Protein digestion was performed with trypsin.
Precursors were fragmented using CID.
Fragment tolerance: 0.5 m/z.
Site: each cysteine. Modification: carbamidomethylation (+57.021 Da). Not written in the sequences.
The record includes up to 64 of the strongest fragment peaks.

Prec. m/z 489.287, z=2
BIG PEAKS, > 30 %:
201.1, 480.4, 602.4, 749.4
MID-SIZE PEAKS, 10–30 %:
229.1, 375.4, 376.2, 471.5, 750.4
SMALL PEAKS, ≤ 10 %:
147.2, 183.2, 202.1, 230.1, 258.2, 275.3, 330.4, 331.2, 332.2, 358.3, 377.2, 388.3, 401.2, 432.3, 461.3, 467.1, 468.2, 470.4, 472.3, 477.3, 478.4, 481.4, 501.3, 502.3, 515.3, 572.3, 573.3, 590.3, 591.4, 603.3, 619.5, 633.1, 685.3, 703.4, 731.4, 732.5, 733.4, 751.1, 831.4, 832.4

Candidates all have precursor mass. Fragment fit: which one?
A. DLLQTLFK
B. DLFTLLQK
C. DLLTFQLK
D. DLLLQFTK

The answer is DLFTLLQK, option B.

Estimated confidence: 0.99
Annotated peaks: y6 (749.4), precursor-18^2 (480.4), y5 (602.4), a2 (201.1), b2 (229.1), y6 M+1 (750.4), y6^2 (375.4), y3 (388.3), b4 (477.3), y5 M+1 (603.3), y4 (501.3), b6 (703.4), b7 (831.4), b5-18 (572.3), b5 (590.3), b7 M+1 (832.4), y6-17 (732.5), b5-18 M+1 (573.3), b4 M+1 (478.4), y4 M+1 (502.3), b5 M+1 (591.4)